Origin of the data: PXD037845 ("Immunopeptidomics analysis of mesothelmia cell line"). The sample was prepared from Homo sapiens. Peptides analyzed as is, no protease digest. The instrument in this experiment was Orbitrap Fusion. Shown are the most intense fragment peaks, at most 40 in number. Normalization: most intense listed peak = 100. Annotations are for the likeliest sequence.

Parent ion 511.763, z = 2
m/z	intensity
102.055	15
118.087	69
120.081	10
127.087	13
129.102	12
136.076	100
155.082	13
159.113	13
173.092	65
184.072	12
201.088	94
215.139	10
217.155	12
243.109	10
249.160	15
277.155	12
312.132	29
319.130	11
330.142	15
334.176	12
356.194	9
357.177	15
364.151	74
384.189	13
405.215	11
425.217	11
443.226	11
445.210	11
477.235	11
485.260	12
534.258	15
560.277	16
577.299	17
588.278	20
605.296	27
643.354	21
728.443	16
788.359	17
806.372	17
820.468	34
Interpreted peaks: 118.087 y1, 217.155 y2, 201.088 b2, 364.151 b3, 477.235 b4, 534.258 b5, 605.296 b6, 806.372 b8, 788.359 b8-H2O, 173.092 a2, 577.299 a6, 243.109 int. GAN, 249.160 int. YL-CO, 277.155 int. YL, 330.142 int. GANS, 334.176 int. YLG, 356.194 int. LGAN, 405.215 int. YLGA, 102.055 E immonium, 136.076 Y immonium
Peptide call: AEYLGANSVV (very high, 99%)
Modified residues: none
Calculated mass: 1021.5080 Da
Share of listed intensity explained: 67%
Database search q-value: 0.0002
Protein's organism: Homo sapiens